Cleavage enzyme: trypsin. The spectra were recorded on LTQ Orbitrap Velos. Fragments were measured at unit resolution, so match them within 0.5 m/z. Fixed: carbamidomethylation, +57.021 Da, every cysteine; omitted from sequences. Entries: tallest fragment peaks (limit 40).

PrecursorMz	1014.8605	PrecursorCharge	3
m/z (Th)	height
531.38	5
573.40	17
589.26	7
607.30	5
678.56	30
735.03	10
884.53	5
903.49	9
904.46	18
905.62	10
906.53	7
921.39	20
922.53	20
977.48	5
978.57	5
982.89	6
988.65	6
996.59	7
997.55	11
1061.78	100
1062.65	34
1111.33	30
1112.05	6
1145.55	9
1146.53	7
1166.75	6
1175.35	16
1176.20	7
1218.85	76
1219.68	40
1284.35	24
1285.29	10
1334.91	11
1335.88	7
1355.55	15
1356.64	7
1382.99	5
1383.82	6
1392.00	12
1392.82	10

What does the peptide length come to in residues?
27 residues.

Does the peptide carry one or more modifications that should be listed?
Negative.

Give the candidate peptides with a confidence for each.
FINTMSQVPTITQLLPLPASEDDDLKR
Reliability: 99%

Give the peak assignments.
1061.78: y19++; 1218.85: y22++; 1111.33: y20++; 678.56: y12++; 1284.35: y23++; 921.39: b8; 904.46: b8-NH3; 573.40: y10++; 1175.35: y21++; 1355.55: y12; 1392.00: y25++; 1334.91: y24++; 905.62: b8-NH3 M+1; 735.03: y13++; 1145.55: y10; 903.49: b8-H2O; 1146.53: y10 M+1; 1356.64: y12 M+1; 589.26: b5-H2O; 977.48: y8; 607.30: b5; 531.38: y4

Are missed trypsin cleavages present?
1, after K26.

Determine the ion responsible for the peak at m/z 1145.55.
Ion y10 is the peak at m/z 1145.55: the last 10 residues (PASEDDDLKR), charge 1+.